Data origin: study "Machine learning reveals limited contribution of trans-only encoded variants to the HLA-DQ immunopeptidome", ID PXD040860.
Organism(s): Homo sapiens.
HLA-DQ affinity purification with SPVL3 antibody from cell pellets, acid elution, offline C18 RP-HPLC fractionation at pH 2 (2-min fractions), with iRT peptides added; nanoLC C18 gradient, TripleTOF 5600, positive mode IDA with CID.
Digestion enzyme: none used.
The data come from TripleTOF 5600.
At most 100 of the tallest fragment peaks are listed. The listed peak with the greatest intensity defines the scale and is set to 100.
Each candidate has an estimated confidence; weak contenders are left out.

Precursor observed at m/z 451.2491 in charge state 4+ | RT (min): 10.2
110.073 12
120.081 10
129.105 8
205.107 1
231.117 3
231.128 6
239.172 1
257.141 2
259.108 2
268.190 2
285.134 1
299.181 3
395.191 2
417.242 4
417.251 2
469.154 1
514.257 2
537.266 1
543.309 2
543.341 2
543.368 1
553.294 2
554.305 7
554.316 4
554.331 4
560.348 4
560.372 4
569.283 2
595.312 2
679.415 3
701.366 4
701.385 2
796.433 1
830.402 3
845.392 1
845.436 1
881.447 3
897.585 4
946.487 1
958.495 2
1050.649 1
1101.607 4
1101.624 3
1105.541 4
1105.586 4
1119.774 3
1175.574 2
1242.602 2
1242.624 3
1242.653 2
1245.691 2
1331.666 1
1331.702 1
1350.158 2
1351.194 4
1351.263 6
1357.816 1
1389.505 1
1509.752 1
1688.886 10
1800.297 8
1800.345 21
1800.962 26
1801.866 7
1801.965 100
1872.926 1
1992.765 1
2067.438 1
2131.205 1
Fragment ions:
110.07  Imm-H
120.08  Imm-F
417.24  y(3)
537.27  y(4)-NH3
543.34  b(4)-NH3
553.29  y(8)++
554.31  y(4)
560.37  b(4)
679.42  b(5)-H2O
701.37  y(5)
830.40  y(6)
958.50  y(7)
1101.61  b(8)
1105.54  y(8)
1242.60  y(9)
1801.97  p
Match: RKFKHFQEFHREL
Conf.: 0.99
Not ruled out: none in contention
PTMs: none
Molecular formula: C84H124N26O19
Mass error: +7.6 ppm
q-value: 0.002